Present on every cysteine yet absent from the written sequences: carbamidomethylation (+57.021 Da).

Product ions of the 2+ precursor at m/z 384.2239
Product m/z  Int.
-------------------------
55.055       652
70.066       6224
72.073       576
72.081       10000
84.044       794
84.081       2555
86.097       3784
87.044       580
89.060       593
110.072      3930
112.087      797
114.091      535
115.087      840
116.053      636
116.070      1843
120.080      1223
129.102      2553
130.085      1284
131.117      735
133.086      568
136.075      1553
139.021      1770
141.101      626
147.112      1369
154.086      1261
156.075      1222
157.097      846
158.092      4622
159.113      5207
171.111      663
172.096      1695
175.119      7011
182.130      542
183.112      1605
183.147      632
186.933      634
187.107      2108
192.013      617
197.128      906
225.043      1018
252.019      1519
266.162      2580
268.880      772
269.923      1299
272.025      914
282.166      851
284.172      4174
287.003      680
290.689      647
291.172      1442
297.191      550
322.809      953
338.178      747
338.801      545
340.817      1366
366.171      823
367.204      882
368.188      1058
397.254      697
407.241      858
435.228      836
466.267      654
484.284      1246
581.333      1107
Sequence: VSPSIHK
Reliability: 90%
Runners-up: none
PTMs: none; Calculated monoisotopic mass: 766.4337 Da; Intensity explained: 49%; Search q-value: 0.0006; From protein: Histone deacetylase 4 (Hdac4, Q6NZM9); Protein positions: 447-453; Organism: Mus musculus; Observed mass: 766.433 Da; Order taken from the database: V1-S2, P3-S4
Peak assignments: 70.066 [P immonium], 72.081 [V immonium], 84.081 [K-NH3 immonium], 86.097 [L/I immonium], 110.072 [H immonium], 129.102 [y(1)-H2O], 130.085 [y(1)-NH3], 147.112 [y(1)], 159.113 [a(2)], 187.107 [b(2)], 266.162 [y(2)-H2O], 282.166 [y(5)-H2O++], 284.172 [y(2)], 291.172 [y(5)++], 397.254 [y(3)], 466.267 [b(5)-H2O], 581.333 [y(5)]

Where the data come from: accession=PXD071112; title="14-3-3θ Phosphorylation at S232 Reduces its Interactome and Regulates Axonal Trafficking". Material from Mus musculus was analysed. Digestion: trypsin. Setup: LTQ Orbitrap Velos, HCD.